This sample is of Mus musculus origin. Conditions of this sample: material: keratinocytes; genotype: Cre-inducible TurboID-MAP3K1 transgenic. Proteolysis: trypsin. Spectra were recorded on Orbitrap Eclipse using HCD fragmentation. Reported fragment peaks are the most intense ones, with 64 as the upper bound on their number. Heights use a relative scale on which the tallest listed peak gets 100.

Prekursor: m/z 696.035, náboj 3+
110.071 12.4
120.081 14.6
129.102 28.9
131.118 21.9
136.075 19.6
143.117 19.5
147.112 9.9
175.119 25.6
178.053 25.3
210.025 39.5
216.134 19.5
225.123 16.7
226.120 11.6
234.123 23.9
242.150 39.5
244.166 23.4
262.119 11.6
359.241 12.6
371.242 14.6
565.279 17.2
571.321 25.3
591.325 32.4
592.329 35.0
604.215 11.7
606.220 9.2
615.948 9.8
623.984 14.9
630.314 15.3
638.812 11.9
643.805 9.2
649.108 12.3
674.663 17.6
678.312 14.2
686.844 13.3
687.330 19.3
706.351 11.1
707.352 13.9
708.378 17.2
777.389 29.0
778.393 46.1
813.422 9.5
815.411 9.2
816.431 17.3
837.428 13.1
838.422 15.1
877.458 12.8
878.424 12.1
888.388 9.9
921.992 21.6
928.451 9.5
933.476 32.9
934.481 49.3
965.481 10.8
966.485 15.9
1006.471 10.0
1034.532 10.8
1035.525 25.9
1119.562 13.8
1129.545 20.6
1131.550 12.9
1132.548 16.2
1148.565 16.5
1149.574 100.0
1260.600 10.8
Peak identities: y_1 = 147.112; y_20++ = 921.992; b_7 = 813.422; y_1-H2O = 129.102; b_2-H2O = 226.120; a_2 = 216.134
Matches:
- (cam)-SVSTRPQPAGSAAASAALASTK (tentative, 40%)
- other (tentative, 60%)
Measured neutral mass: 2085.083 Da